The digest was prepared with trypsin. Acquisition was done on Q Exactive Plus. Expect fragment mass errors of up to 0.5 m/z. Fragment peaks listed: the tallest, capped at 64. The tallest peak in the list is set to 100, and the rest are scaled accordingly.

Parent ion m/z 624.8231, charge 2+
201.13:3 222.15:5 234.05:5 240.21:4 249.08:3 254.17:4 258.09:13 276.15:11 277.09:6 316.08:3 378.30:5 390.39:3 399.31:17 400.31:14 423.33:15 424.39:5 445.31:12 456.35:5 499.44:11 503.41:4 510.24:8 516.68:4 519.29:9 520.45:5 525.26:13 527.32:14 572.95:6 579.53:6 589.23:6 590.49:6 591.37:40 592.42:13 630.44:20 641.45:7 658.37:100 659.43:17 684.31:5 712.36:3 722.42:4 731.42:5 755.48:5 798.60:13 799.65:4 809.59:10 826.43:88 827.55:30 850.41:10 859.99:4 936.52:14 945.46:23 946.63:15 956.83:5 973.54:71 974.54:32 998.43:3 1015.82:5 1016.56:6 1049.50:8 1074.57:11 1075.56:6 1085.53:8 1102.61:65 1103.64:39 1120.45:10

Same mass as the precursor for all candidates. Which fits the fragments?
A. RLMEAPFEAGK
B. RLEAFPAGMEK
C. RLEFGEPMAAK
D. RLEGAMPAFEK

Select D (RLEGAMPAFEK).

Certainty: high
Peak identities: y2-H2O (258.09); y2 (276.15); b3 (399.31); y3 (423.33); y3 13C (424.39); b4 (456.35); b5-NH3 (510.24); b5 (527.32); y5 (591.37); y5 13C (592.42); b6-NH3 (641.45); b6 (658.37); b6 13C (659.43); y6 (722.42); b7 (755.48); b8 (826.43); b8 13C (827.55); y8 (850.41); b9 (973.54); b9 13C (974.54); y10-H2O or a10 (1074.57); b10-NH3 (1085.53); b10 (1102.61); b10 13C (1103.64)